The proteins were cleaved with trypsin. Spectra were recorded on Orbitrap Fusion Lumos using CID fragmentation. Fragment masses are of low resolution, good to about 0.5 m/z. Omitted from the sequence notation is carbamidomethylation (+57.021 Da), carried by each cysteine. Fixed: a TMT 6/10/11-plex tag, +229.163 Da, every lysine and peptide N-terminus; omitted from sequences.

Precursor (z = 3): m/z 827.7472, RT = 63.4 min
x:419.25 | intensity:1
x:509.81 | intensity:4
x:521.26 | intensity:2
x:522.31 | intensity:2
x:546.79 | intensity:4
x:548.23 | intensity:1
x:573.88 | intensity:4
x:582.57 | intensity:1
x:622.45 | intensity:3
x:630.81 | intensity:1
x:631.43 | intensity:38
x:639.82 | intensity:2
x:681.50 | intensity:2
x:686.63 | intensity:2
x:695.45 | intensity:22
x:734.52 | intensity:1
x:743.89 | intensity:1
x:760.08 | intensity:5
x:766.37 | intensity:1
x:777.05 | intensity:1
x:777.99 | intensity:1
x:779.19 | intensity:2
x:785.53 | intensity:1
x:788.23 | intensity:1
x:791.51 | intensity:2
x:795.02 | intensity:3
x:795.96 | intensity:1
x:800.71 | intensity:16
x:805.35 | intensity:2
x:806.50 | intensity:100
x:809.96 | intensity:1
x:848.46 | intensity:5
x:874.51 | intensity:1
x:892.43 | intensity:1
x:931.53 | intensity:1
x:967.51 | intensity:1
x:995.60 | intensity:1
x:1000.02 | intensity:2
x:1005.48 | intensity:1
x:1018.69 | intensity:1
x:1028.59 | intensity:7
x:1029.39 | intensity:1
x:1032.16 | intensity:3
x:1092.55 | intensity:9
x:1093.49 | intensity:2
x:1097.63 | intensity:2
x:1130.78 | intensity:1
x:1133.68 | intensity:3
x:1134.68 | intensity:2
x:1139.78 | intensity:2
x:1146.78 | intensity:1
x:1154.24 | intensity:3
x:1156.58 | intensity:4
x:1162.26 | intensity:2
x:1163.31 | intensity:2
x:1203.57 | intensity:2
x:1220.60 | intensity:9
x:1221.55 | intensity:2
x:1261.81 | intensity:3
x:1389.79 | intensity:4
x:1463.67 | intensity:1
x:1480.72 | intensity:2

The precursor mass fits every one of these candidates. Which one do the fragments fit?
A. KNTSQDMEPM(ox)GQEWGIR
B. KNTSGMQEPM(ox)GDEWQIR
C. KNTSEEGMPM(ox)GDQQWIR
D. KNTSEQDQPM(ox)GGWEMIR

Answer: D, KNTSEQDQPM(ox)GGWEMIR.

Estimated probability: 99%
Fragment matches: 848.46 [y7] | 1092.55 [y9] | 546.79 [y9(2+)] | 1220.60 [y10] | 1463.67 [y12] | 509.81 [b5(2+)] | 573.88 [b6(2+)] | 1261.81 [b7] | 631.43 [b7(2+)] | 1389.79 [b8] | 695.45 [b8(2+)] | 1032.16 [b14(2+)] | 1154.24 [b16(2+)] | 1203.57 [y10-NH3] | 1093.49 [y9 iso1] | 1221.55 [y10 iso1]